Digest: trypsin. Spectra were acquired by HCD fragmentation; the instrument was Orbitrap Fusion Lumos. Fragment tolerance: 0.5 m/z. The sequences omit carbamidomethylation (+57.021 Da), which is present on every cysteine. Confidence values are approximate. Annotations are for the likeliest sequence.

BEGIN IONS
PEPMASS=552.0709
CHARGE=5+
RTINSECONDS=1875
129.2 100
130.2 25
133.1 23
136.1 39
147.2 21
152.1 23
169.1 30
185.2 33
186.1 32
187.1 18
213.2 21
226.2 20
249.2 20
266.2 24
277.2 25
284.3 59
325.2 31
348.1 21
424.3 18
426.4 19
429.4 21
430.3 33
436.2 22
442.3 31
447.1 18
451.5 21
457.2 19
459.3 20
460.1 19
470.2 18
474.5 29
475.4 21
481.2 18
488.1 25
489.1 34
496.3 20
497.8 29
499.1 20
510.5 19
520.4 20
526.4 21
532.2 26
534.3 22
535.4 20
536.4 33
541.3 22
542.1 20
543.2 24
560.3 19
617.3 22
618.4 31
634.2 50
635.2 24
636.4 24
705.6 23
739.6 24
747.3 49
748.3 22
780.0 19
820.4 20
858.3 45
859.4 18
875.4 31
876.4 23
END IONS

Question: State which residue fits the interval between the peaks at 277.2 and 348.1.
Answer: It works out to 70.9, which fits alanine (A) (residue mass 71.0).

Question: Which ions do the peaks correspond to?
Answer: y_1-H2O 129.2, y_1 147.2, a_2 249.2, y_2-H2O 266.2, b_2 277.2, y_2 284.3, b_3 348.1, y_3-NH3 or b_13+++ 457.2, b_9++ 459.3, y_8++ 536.4, y_4 634.2, y_4 isotope 635.2, y_5 747.3, y_5 isotope 748.3, y_6 875.4

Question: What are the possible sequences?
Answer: M[Oxidation]EAAGKPTDKPNLVCGPVQICW[Trp->Kynurenin]HK [high, 90%]

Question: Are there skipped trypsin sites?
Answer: Missed cleavages: none.

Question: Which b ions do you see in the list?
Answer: b2, b3 and b9.

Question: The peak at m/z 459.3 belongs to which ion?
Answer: You are looking at b_9++ at m/z 459.3, which corresponds to the first 9 residues (MEAAGKPTD), charge 2+.